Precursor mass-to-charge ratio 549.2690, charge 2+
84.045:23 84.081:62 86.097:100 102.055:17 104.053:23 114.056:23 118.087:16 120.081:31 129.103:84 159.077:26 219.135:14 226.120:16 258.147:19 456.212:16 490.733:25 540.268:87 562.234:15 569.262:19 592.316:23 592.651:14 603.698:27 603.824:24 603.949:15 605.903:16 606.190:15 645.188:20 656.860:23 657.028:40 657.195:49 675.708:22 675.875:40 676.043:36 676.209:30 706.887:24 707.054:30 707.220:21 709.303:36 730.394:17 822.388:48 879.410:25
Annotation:
y1 +V	118.087
y2 +T	219.135
b4	562.234
b5 +F	709.303
b6 +I	822.388
b7 +G	879.410
b8(2+) +T	490.733
y3-H2O	258.147
p-H2O(2+)	540.268
immonium E-H2O	84.045
immonium L/I	86.097
immonium E	102.055
immonium M	104.053
immonium F	120.081
Proposed peptide: RM[+15.9949]EEFIGTV
Reliability: almost certain
Other candidates: -
Mods: oxidation on M2 | Precursor mass error: +1.0 ppm | Intensity explained: 40% | Backbone bonds with an ion: 5 of 8 | Protein: Son of sevenless homolog 1 (SOS1, Q07889) | Protein positions: 713-721 | Order taken from the database: R1-E4

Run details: The material is from Homo sapiens. Experimental condition: run type: fraction series; strain: SK-N-MC expressing HLA-A*02:01; material: cells; health: Ewing sarcoma; treatment: interferon gamma; dose: 100 IU/mL; time: 24 h; extract: HLA class I peptides (bb7.2 immunoprecipitation); fraction: 1. No protease was used to prepare these peptides. Tandem mass spectra were obtained on Orbitrap Fusion by means of HCD fragmentation.